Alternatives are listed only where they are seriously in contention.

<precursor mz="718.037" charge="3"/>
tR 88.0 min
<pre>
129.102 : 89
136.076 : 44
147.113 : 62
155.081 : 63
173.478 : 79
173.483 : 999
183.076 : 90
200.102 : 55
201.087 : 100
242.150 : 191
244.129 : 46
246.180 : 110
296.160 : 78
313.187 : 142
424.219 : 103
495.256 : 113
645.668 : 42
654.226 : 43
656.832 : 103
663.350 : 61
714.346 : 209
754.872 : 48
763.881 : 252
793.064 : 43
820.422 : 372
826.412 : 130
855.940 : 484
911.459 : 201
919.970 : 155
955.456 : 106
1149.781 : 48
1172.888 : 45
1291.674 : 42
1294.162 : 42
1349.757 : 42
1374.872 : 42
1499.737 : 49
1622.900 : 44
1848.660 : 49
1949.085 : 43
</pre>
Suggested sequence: EALQALVDKTQEYC(cam)TGVVK
Estimated probability: 0.99
Modified residues: carbamidomethylation on C14 | Bond coverage: 12 of 18 | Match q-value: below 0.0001 | Source protein: argininosuccinate synthase (CHLRE_09g416050v5, A8J506) | Location: 362-380 | Species: Chlamydomonas reinhardtii | Measured neutral mass: 2151.089 Da
Ions assigned: 129.102 y1-H2O; 136.076 imm(Y); 147.113 y1; 183.076 b2-H2O; 200.102 internal-QA; 201.087 b2; 242.150 internal-LQ; 244.129 internal-DK; 246.180 y2; 296.160 b3-H2O; 313.187 internal-ALQ; 424.219 b4-H2O; 495.256 b5-H2O; 656.832 y11++; 663.350 y6; 714.346 y12++; 754.872 y13-H2O++; 763.881 y13++; 820.422 y14++; 826.412 y7; 855.940 y15++; 911.459 y16-NH3++; 919.970 y16++; 955.456 y8

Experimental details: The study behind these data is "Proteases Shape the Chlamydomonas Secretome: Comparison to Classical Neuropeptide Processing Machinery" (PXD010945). The biological material was derived from Chlamydomonas reinhardtii. Sample conditions: material: soluble secretome of mating gametes; extract: SDS-PAGE gel slice, tryptic digest. Digested with trypsin. Setup: Orbitrap Fusion, HCD.